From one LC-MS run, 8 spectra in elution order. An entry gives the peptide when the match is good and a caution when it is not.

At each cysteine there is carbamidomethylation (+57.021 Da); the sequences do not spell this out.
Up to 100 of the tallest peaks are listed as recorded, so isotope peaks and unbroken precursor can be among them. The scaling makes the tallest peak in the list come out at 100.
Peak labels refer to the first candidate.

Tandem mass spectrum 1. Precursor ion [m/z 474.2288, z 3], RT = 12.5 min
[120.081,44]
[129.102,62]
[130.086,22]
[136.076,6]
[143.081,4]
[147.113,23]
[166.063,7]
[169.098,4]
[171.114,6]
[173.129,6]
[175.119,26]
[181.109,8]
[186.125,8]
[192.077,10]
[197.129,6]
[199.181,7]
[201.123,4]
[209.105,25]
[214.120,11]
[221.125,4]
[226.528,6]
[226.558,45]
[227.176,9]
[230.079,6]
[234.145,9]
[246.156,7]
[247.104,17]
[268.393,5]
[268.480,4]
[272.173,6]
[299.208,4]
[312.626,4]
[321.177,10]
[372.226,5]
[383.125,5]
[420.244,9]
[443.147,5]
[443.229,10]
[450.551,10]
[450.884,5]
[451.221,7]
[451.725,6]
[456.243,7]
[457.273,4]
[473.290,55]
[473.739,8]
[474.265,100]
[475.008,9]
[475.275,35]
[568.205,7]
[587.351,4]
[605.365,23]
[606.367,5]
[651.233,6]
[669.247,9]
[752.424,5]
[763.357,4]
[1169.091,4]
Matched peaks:
y1	147.11
y2	234.15
y3	321.18
y4	420.24
y6	605.37
y7	752.42
y12+++	450.55
b2	209.11
b5	568.21
b6	669.25
y1-H2O	129.10
y1-NH3	130.09
y6-H2O	587.35
b6-H2O	651.23
a2	181.11
internal-GKVS	372.23
imm(F)	120.08
y12+++ isotope	450.88
y12+++ 2nd isotope	451.22
y6 isotope	606.37
Best hit: AHEDDTFGKVSSK
Estimated confidence: confident
Runners-up: none
Bond coverage: 9 of 12

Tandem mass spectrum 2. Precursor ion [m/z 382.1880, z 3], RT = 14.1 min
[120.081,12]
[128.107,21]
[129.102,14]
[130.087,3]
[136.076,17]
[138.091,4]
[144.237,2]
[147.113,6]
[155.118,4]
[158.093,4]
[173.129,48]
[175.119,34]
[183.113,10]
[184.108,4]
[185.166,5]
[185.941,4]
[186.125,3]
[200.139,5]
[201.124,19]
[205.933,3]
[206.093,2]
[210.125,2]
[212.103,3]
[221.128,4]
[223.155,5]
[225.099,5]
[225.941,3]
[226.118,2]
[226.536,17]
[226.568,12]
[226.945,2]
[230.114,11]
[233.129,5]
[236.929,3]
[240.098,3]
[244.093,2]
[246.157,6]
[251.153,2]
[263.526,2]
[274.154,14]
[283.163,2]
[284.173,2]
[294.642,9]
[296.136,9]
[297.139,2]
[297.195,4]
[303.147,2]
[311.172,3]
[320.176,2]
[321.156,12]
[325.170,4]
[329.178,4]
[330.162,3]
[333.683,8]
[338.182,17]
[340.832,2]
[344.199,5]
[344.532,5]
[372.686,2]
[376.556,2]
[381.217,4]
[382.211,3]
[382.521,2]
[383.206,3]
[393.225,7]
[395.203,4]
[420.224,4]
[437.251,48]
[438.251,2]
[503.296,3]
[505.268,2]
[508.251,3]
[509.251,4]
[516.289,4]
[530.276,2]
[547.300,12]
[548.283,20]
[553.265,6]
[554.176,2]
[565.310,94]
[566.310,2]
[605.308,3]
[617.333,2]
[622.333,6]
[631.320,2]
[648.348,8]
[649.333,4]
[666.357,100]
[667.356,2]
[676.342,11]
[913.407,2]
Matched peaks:
y1	175.12
y2	246.16
y3	393.23
y4	508.25
b2	225.10
b3	296.14
b4	395.20
b5	509.25
y1-NH3	158.09
imm(F)	120.08
b3 isotope	297.14
Best hit: SHAVNQDFAR
Estimated confidence: fairly confident
Runners-up: none
Bond coverage: 8 of 9

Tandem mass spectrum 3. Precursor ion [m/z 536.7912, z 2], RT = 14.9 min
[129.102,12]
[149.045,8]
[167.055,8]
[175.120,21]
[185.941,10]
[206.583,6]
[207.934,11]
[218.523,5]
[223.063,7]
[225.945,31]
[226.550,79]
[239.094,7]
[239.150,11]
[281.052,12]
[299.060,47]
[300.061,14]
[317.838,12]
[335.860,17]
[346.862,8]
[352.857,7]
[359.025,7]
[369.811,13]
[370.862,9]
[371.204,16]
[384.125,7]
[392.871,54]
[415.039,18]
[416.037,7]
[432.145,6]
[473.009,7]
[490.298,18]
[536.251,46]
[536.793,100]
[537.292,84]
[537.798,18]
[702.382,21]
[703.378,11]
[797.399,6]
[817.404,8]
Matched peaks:
y1	175.12
y4	490.30
y6	702.38
y7	817.40
b3	371.20
b2-NH3	239.15
parent++	536.79
parent++ isotope	537.29
parent++ 2nd isotope	537.80
Best hit: VRDPDTLTR
Estimated confidence: confident
Runners-up: none
Bond coverage: 4 of 8

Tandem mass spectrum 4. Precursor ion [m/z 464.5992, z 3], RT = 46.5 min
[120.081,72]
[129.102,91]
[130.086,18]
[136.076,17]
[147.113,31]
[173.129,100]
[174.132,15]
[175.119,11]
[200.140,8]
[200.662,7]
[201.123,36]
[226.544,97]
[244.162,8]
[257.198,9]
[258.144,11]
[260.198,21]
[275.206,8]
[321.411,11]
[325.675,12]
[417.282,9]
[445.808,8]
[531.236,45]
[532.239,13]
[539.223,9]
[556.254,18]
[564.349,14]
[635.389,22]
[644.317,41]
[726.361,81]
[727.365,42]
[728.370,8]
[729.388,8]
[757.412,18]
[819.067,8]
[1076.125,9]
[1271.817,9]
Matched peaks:
y1	147.11
y2	275.21
y4	417.28
y5	564.35
y6	635.39
b4	531.24
b5	644.32
b6	757.41
y1-H2O	129.10
y1-NH3	130.09
y2-H2O	257.20
b2-NH3++	120.08
b4 isotope	532.24
Best hit: RVCDLLAFAAKK
Estimated confidence: confident
Runners-up: none
Bond coverage: 7 of 11

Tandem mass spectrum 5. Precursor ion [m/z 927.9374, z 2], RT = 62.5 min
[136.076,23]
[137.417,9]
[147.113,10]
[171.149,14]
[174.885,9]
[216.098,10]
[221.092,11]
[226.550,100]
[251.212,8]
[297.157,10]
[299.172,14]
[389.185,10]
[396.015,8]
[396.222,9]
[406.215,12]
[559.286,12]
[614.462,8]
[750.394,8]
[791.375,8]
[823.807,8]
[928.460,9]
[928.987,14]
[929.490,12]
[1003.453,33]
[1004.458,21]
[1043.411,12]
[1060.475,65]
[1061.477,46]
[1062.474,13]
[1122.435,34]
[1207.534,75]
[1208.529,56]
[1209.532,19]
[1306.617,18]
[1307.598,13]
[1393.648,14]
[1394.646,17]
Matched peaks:
y1	147.11
y3	406.22
y6	791.38
y8	1003.45
y9	1060.48
y10	1207.53
y11	1306.62
y12	1393.65
b2	221.09
y3-NH3	389.19
internal-GAS	216.10
internal-GLGA	299.17
imm(Y)	136.08
y8 isotope	1004.46
y9 isotope	1061.48
y9 2nd isotope	1062.47
y10 isotope	1208.53
y10 2nd isotope	1209.53
y12 isotope	1394.65
Best hit: YGLGASVFGPDQEQCVK
Estimated confidence: confident
Runners-up: none
Bond coverage: 9 of 16

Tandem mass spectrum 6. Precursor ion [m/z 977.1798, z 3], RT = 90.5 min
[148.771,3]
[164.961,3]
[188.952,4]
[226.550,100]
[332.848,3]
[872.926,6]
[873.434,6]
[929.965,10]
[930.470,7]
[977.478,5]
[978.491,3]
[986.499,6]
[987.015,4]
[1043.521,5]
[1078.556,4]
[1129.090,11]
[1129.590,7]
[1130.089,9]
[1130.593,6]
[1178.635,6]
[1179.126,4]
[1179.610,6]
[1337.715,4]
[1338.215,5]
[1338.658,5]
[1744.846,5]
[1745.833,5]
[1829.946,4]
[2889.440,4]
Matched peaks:
y16	1744.85
y16++	872.93
y17++	929.97
y18++	986.50
y20++	1078.56
y21++	1129.09
y22++	1178.64
y16++ isotope	873.43
y17++ isotope	930.47
y21++ isotope	1129.59
y21++ 2nd isotope	1130.09
y21++ 3rd isotope	1130.59
y22++ isotope	1179.13
Best hit: AALGGGFVTALINPTGEDNRITDVASLEK
Estimated confidence: tentative
Runners-up: none

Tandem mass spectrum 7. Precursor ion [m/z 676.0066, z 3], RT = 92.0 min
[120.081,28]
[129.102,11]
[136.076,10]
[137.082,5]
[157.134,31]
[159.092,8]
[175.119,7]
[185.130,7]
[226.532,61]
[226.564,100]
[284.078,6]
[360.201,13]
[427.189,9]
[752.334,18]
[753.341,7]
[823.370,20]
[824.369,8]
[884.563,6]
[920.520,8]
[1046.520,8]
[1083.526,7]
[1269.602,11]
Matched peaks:
y1	175.12
y3	360.20
y6	752.33
y7	823.37
y9	1083.53
y10	1269.60
b2	185.13
a2	157.13
imm(F)	120.08
imm(Y)	136.08
imm(W)	159.09
y6 isotope	753.34
y7 isotope	824.37
Best hit: ALDETVKWFLANYDNAR
Estimated confidence: fairly confident
Runners-up: none
Bond coverage: 7 of 16

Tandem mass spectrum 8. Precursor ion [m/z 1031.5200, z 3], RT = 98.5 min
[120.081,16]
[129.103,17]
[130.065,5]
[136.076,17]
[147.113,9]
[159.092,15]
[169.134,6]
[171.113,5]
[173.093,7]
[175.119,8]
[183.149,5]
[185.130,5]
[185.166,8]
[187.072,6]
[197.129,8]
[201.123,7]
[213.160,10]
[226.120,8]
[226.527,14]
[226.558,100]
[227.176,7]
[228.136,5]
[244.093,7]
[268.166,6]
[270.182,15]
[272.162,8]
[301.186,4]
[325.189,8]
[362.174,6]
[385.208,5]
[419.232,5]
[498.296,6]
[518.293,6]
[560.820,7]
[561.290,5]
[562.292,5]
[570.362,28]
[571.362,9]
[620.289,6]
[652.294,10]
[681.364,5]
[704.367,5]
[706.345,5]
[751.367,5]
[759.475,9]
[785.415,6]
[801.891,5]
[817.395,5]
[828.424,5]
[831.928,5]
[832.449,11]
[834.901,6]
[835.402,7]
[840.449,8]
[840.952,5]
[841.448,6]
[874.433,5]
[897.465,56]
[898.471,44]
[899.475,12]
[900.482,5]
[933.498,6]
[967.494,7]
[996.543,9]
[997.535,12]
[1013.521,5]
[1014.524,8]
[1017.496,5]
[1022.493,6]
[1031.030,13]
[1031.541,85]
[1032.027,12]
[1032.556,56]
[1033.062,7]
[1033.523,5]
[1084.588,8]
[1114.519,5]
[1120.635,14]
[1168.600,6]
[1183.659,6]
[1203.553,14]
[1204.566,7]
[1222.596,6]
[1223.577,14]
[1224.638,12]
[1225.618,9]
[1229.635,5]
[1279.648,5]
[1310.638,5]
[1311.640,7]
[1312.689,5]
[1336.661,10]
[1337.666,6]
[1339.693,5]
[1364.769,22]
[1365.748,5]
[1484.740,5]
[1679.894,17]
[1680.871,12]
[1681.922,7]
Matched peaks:
y1	147.11
y5	570.36
y8	897.47
y9	996.54
y11	1224.64
b2	171.11
b3	270.18
b5	498.30
b12	1168.60
y1-H2O	129.10
b13-H2O	1336.66
imm(W)	159.09
y5 isotope	571.36
y8 isotope	898.47
y8 2nd isotope	899.48
y8 3rd isotope	900.48
b13-H2O isotope	1337.67
Best hit: GLVLDVEGDAAQWSDQAIDLVPDDPQVVK
Estimated confidence: fairly confident
Runners-up: none
Bond coverage: 9 of 28

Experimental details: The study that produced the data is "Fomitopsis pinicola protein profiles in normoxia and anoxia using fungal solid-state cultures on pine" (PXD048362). Source organism: Fomitopsis pinicola. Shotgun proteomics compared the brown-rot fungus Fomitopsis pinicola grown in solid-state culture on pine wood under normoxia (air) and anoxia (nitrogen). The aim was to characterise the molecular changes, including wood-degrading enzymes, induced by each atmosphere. The digest was prepared with trypsin. Instrument | Orbitrap Exploris 480.